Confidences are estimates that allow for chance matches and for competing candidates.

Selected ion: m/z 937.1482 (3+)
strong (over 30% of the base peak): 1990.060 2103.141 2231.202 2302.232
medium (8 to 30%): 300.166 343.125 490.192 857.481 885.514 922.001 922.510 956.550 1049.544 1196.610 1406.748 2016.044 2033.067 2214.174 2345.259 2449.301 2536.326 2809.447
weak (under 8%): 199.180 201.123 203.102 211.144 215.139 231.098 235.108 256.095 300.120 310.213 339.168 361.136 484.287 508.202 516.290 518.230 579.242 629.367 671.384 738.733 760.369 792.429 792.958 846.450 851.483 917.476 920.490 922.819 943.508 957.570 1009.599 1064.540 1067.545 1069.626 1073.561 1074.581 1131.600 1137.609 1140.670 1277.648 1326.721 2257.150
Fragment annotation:
885.51  y(8)
792.96  y(14)^2
857.48  y(15)^2
922.00  y(16)^2
1990.06  y(17)
2103.14  y(18)
2231.20  y(19)
2302.23  y(20)
2449.30  y(21)
2536.33  y(22)
361.14  b(3)
508.20  b(4)
579.24  b(5)
2214.17  y(19)-NH3
256.10  b(2)-H2O
343.13  b(3)-H2O
490.19  b(4)-H2O
2809.45  p
201.12  int. SL
203.10  int. ET-CO
231.10  int. ET
235.11  int. SF
922.51  y(16)^2 iso1
Ranked matches: {"[+43.0058]-TESFAQLFEESLKEIETRPGSIVR": 0.35, "something unlisted": 0.65}
Observed mass: 2808.423 Da

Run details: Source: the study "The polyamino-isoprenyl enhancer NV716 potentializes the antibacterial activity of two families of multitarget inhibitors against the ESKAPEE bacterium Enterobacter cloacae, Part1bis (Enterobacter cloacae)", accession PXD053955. Organism(s): Enterobacter cloacae. Sample details: strain: ATCC 23355; material: cell lysate; extract: streptavidin enrichment of click-labelled proteins. The proteins underwent trypsin digestion. MS instrument: Q Exactive Plus. Note that fragments of known charge are reported as if singly charged.